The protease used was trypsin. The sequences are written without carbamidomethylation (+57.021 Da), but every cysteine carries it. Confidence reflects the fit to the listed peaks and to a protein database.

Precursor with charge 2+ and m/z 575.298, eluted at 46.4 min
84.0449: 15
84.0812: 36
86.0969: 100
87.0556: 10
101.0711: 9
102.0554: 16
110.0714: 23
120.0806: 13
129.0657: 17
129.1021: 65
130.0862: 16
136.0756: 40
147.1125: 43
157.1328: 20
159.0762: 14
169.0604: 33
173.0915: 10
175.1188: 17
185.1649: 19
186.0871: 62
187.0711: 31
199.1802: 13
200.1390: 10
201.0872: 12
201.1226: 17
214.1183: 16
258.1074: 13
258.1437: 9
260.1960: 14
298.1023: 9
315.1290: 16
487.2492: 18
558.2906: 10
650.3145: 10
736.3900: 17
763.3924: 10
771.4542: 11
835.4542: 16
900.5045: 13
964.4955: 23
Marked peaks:
| m/z | ion |
|---|---|
| 147.1125 | y1 |
| 260.1960 | y2 |
| 736.3900 | y6 |
| 835.4542 | y7 |
| 964.4955 | y8 |
| 186.0871 | b2 |
| 315.1290 | b3 |
| 129.1021 | y1-H2O |
| 130.0862 | y1-NH3 |
| 771.4542 | y7-CH4SO |
| 900.5045 | y8-CH4SO |
| 169.0604 | b2-NH3 |
| 298.1023 | b3-NH3 |
| 201.1226 | internal-SI |
| 258.1074 | internal-QE |
| 84.0449 | E-H2O immonium |
| 84.0812 | K-NH3 immonium |
| 86.0969 | L/I immonium |
| 101.0711 | Q immonium |
| 102.0554 | E immonium |
Peptide candidates:
1) GQEVM(ox)ESILK (90%)
Modifications: oxidation on M5
Chemical formula: C48H84N12O18S
Share of listed intensity explained: 63%
Cleavages seen: 5 of 9
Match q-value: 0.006
Residues the ladder does not order: G1-Q2, M5-I8